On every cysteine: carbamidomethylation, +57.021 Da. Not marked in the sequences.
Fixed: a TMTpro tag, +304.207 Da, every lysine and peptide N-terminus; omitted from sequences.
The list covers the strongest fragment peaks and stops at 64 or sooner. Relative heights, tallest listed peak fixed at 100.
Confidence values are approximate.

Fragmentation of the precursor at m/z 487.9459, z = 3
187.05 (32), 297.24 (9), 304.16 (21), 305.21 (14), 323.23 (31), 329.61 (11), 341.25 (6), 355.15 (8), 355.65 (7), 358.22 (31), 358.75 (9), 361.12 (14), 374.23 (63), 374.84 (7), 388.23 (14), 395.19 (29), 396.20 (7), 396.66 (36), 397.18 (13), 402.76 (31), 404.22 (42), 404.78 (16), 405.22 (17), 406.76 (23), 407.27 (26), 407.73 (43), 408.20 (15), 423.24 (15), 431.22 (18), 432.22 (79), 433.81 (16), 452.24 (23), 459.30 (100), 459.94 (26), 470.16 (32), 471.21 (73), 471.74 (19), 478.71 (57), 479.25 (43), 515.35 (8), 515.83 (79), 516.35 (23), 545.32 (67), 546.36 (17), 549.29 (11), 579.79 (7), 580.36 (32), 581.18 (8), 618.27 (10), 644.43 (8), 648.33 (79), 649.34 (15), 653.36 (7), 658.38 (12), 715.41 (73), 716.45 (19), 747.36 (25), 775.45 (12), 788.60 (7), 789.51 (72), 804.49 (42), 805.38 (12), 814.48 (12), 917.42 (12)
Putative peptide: DEVVGLLQER
Assignment confidence: 99%
Mods: only the fixed ones
Formula: C57[13C]7H109N15[15N]2O21
Share of listed intensity explained: 46%
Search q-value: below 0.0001
Observed mass: 1460.816 Da
Peak annotations: {"304.16": "y2", "432.22": "y3", "545.32": "y4", "658.38": "y5", "329.61": "y5(2+)", "715.41": "y6", "358.22": "y6(2+)", "814.48": "y7", "407.73": "y7(2+)", "549.29": "b2", "648.33": "b3", "747.36": "b4", "804.49": "b5", "402.76": "b5(2+)", "459.30": "b6(2+)", "515.83": "b7(2+)", "579.79": "b8(2+)", "644.43": "b9(2+)", "546.36": "y4 isotope", "649.34": "b3 isotope", "716.45": "y6 isotope", "805.38": "b5 isotope"}

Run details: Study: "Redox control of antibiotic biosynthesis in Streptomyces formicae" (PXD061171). The sample derives from Streptomyces formicae. Biomass from SFM agar (5 days, cellophane) lysed in SDS, chloroform/methanol precipitation, trypsin digestion in SDC, TMT16plex labelling, pooled, high-pH reversed-phase fractionation, LC-MS/MS on Orbitrap Eclipse. Conditions of this sample: material: whole-cell biomass; medium: SFM agar; time: 5 days growth. The protease here was trypsin. Mass spectrometer Orbitrap Eclipse, fragmentation CID. MS2 resolution: low (0.5 m/z tolerance).